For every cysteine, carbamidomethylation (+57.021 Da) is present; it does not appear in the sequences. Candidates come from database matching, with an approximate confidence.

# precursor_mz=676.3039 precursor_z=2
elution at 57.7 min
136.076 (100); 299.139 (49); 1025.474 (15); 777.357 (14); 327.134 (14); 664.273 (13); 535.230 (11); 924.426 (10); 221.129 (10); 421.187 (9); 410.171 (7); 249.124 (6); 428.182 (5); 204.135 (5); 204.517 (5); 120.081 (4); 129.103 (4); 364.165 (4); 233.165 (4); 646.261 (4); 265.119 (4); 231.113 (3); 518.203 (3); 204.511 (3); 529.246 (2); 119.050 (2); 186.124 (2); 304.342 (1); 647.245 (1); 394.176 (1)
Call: YYTFIENGCGK [almost certain]
PTMs: only the fixed ones | Chemical formula: C61H86N14O19S | Calculated mass: 1350.5914 Da | Error: +1.3 ppm | Matched intensity: 94% | Bonds covered: 8 of 10 | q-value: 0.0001
Assigned peaks:
y2+ 204.14
y3+ 364.17
y4+ 421.19
y5+ 535.23
y6+ 664.27
y7+ 777.36
y8+ 924.43
y9+ 1025.47
b2+ 327.13
b3+ 428.18
y1-H2O+ 129.10
y2-H2O+ 186.12
y5-NH3+ 518.20
y6-H2O+ 646.26
y6-NH3+ 647.25
b3-H2O+ 410.17
a2+ 299.14
TF-CO internal 221.13
TF-H2O internal 231.11
TF internal 249.12
YT internal 265.12
imm(F) 120.08
imm(Y) 136.08

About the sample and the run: Enzyme used for proteolysis: trypsin. Instrument: Q Exactive.